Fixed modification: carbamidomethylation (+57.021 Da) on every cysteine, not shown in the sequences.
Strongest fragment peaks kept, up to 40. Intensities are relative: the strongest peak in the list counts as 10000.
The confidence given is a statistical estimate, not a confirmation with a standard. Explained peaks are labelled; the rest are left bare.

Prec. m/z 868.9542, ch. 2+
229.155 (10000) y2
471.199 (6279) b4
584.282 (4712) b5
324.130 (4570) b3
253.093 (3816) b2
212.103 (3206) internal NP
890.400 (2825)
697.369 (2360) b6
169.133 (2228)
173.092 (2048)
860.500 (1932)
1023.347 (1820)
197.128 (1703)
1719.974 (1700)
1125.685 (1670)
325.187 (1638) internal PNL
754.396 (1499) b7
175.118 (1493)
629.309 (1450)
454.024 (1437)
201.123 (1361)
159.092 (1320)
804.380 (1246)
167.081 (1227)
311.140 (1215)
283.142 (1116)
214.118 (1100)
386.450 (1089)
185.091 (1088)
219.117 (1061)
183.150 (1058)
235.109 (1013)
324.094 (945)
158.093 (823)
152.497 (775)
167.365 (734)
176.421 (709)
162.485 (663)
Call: DHAFIIGSTNPNLQPL - 90%
Chemical formula: C78H121N21O24
Calculated mass: 1735.8893 Da
Cleavages seen: 7 of 15
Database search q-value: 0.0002
Order taken from the database: D1-H2, S8-Q14, P15-L16

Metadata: The sample comes from Madurella mycetomatis. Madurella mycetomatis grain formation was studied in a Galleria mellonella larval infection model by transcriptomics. Proteins were subjected to digestion with trypsin. The spectra come from Q Exactive, and fragmentation was by HCD.